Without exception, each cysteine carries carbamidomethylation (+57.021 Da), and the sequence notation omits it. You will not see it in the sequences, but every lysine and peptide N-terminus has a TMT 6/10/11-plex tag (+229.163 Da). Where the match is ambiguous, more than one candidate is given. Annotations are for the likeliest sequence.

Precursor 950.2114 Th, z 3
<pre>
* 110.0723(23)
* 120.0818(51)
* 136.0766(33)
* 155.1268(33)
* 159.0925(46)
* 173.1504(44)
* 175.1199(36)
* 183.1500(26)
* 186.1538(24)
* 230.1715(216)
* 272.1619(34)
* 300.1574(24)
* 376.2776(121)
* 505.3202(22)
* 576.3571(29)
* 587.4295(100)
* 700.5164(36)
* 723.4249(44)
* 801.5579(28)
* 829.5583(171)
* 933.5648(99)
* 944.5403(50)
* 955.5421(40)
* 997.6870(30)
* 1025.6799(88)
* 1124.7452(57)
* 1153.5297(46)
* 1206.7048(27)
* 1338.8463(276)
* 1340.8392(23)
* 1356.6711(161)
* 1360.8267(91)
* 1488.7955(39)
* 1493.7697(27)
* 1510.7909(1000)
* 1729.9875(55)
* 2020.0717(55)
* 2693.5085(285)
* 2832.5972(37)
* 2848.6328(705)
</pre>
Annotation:
* 120.0818 = imm. F
* 159.0925 = imm. W
* 230.1715 = whole tag
* 376.2776 = y1+
* 505.3202 = y2+
* 576.3571 = y3+
* 587.4295 = b1+
* 700.5164 = b2+
* 723.4249 = y4+
* 801.5579 = a3+
* 829.5583 = b3+
* 933.5648 = y6+
* 944.5403 = precursor-NH3+++
* 997.6870 = a5+
* 1025.6799 = b5+
* 1124.7452 = b6+
* 1360.8267 = b8+
* 1729.9875 = b12+
* 2020.0717 = y16+
* 2848.6328 = precursor+
Candidate peptides:
#1 KLEPVVVDPASNWPLFAEK, carrying a sodium ion in place of a proton (+21.982 Da) at an undetermined site 90%
Neutral mass: 2847.612 Da

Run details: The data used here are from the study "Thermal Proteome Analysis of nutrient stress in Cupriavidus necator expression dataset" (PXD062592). The sample derives from Cupriavidus necator H16. Proteins were subjected to digestion with trypsin. What were the spectra measured on? Q Exactive. The software merged each recognised isotope cluster into one peak at charge 1.